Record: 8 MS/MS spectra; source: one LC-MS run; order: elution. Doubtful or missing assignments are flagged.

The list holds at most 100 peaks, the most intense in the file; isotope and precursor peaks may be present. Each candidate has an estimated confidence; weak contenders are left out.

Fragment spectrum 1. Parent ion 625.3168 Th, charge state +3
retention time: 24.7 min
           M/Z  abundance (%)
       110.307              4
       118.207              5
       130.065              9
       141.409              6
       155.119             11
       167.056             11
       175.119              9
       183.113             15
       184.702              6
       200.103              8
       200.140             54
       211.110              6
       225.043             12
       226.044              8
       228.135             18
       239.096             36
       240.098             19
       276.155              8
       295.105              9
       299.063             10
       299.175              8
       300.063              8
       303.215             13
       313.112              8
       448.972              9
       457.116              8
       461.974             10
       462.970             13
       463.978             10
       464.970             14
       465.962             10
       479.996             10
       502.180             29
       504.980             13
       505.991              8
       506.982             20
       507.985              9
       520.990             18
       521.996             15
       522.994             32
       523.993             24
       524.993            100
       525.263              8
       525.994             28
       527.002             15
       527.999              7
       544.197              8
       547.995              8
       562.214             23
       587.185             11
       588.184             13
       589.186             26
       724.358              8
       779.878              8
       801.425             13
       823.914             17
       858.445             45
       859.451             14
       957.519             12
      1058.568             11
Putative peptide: NLAQSNSTTVGGTGPADRK
Certainty: 0.90
Elemental formula: C75H128N26O30
Bonds covered: 8 of 18
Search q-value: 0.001
Observed mass: 1872.929 Da
Order taken from the database: N1-L2, S5-T8, G12-D17, R18-K19
Identified fragments: y2 (303.215), y8 (801.425), y9 (858.445), y10 (957.519), y11 (1058.568), y15++ (724.358), y17++ (823.914), b2 (228.135), b3 (299.175), y16-NH3++ (779.878), b2-NH3 (211.110), a2 (200.140), y9 isotope (859.451)

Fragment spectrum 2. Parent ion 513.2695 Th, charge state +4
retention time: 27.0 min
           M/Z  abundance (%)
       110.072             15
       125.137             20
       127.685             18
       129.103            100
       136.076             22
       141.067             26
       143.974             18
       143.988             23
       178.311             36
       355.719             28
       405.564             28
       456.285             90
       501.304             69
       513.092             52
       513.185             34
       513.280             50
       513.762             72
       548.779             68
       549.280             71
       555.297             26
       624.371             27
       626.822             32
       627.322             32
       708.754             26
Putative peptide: KVDLPASSGVANGESHPEKK
Certainty: 0.90
Elemental formula: C87H144N26O31
Bonds covered: 5 of 19
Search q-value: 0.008
Observed mass: 2049.049 Da
Order taken from the database: K1-L4, P5-A6, G9-V10, A11-H16, P17-K20
Identified fragments: y4 (501.304), y10++ (548.779), y12++ (626.822), b4 (456.285), b6 (624.371), y1-H2O (129.103), immonium H (110.072), y10++ isotope (549.280), y12++ isotope (627.322)

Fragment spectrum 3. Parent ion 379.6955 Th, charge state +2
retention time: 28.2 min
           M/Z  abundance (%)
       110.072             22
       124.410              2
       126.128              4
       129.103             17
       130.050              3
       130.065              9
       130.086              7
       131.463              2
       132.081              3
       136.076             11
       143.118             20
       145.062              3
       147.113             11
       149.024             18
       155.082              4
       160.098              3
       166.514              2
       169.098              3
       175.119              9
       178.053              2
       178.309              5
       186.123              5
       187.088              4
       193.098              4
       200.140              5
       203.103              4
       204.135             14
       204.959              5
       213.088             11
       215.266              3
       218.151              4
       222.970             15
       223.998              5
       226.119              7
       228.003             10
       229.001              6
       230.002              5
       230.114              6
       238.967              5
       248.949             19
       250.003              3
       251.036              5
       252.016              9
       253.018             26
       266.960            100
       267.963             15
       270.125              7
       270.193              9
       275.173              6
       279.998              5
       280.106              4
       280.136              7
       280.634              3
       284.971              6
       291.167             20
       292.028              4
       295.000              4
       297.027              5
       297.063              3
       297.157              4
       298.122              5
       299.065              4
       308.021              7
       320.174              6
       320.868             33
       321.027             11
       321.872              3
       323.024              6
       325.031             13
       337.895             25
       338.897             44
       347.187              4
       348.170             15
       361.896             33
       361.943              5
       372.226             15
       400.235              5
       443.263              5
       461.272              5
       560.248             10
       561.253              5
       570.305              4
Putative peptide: EWAPGAK
Certainty: 0.90
Elemental formula: C35H51N9O10
Bonds covered: 5 of 6
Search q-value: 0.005
Observed mass: 757.376 Da
Order taken from the database: E1-W2
Identified fragments: y1 (147.113), y2 (218.151), y3 (275.173), y4 (372.226), y5 (443.263), y1-H2O (129.103), y1-NH3 (130.086), y2-H2O (200.140), b2-H2O (298.122)

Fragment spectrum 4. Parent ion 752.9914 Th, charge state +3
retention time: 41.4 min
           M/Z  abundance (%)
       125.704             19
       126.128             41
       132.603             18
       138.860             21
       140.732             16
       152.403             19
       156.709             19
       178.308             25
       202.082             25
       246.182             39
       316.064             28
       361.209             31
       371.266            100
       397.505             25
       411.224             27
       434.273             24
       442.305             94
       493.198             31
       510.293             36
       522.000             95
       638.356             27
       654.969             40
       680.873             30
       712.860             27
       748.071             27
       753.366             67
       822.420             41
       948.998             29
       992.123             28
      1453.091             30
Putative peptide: SNSDAASESAEQEESSSSIDVK
Certainty: 0.60
Observed mass: 2255.952 Da
Identified fragments: y2 (246.182), y3 (361.209), y8 (822.420), b2 (202.082)

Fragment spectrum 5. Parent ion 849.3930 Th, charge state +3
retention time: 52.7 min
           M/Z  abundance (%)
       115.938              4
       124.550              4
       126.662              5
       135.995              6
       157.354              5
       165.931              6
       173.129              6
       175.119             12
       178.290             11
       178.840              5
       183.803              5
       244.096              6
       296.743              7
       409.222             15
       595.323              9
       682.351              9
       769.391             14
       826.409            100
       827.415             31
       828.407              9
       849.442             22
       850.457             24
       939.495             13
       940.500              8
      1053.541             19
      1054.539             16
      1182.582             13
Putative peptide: VTSDQGSATTSSNQENIGSSSVSFR
Certainty: 0.90
Elemental formula: C101H164N32O45
Bonds covered: 9 of 24
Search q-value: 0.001
Observed mass: 2545.157 Da
Order taken from the database: V1-Q14, S21-V22, S23-F24
Identified fragments: y1 (175.119), y3 (409.222), y5 (595.323), y6 (682.351), y7 (769.391), y8 (826.409), y9 (939.495), y10 (1053.541), y11 (1182.582), a2 (173.129), internal DQ (244.096), y8 isotope (827.415), y9 isotope (940.500), y10 isotope (1054.539)

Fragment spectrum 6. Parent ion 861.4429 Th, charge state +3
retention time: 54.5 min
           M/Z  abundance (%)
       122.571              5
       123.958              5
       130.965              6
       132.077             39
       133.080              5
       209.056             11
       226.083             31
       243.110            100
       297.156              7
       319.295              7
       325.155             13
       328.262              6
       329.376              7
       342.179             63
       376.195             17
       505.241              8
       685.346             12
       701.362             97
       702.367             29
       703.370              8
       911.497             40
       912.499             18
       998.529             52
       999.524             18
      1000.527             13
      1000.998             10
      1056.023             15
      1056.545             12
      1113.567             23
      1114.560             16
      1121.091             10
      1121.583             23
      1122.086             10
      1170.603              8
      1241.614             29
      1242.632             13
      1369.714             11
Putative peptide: NQVLQSTVTNQKQDSPIPVESNR
Certainty: 0.90
Elemental formula: C107H180N34O40
Bonds covered: 10 of 22
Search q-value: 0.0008
Observed mass: 2581.307 Da
Order taken from the database: N1-Q2, L4-Q11, P16-I17, P18-V19, S21-R23
Identified fragments: y3 (376.195), y4 (505.241), y6 (701.362), y8 (911.497), y9 (998.529), y10 (1113.567), y11 (1241.614), y12 (1369.714), y20++ (1121.091), y21++ (1170.603), b2 (243.110), b3 (342.179), y19-NH3++ (1056.023), b2-NH3 (226.083), b3-NH3 (325.155), y6 isotope (702.367), y6 2nd isotope (703.370), y8 isotope (912.499), y9 isotope (999.524), y9 2nd isotope (1000.527)

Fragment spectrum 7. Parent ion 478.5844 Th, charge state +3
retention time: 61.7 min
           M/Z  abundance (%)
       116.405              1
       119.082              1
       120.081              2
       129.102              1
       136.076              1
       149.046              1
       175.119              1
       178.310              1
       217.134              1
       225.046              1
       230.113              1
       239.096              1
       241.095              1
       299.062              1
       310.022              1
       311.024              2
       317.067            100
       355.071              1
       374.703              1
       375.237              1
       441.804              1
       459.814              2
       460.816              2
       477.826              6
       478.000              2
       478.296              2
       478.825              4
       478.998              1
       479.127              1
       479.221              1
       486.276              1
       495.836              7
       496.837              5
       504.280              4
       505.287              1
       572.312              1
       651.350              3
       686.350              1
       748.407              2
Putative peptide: TQKVDNPFESIR
Certainty: 0.90
Elemental formula: C62H100N18O21
Bonds covered: 7 of 11
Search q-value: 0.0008
Observed mass: 1432.731 Da
Order taken from the database: T1-Q2, K3-D5, S10-I11
Identified fragments: y1 (175.119), y3 (375.237), y4 (504.280), y5 (651.350), y6 (748.407), y6++ (374.703), b2 (230.113), b5 (572.312), b6 (686.350), immonium F (120.081), y4 isotope (505.287)

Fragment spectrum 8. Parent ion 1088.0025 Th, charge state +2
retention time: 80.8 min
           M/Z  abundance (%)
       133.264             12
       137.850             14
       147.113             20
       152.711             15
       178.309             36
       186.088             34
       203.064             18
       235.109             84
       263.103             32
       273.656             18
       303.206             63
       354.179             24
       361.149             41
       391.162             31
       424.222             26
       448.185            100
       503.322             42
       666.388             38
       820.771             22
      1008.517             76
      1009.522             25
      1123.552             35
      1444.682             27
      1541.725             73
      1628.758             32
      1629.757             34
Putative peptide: DFQGVSPSSFDGNGNYSIGVK
Certainty: 0.99
Elemental formula: C95H139N25O34
Bonds covered: 12 of 20
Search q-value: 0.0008
From protein: Large ribosomal subunit protein uL5c (RPL5, O04603)
Position in protein: 168-188
Observed mass: 2173.990 Da
Order taken from the database: D1-F2, S8-F10, G12-N15, S17-I18, G19-V20
Identified fragments: y1 (147.113), y3 (303.206), y5 (503.322), y6 (666.388), y10 (1008.517), y11 (1123.552), y14 (1444.682), y15 (1541.725), y16 (1628.758), b2 (263.103), b3 (391.162), b4 (448.185), a2 (235.109), internal QG (186.088), y10 isotope (1009.522), y16 isotope (1629.757)

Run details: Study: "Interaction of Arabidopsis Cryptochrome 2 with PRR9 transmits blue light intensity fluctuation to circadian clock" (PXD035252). The specimen is from Arabidopsis thaliana. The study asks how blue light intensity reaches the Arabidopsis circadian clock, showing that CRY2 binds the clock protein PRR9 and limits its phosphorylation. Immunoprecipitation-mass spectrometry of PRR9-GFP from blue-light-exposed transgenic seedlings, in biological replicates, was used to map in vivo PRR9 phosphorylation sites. Experimental condition: genotype: PRR9:PRR9-GFP transgenic; material: seedlings; treatment: blue light 40 µmol m-2 s-1; time: 5 h blue light from ZT0 (ZT5); medium: MS medium with 3% sucrose; extract: GFP-Trap immunoprecipitation of PRR9-GFP, on-bead trypsin digest. The digestion used trypsin. Instrument: Orbitrap Fusion Lumos (fragmentation by HCD).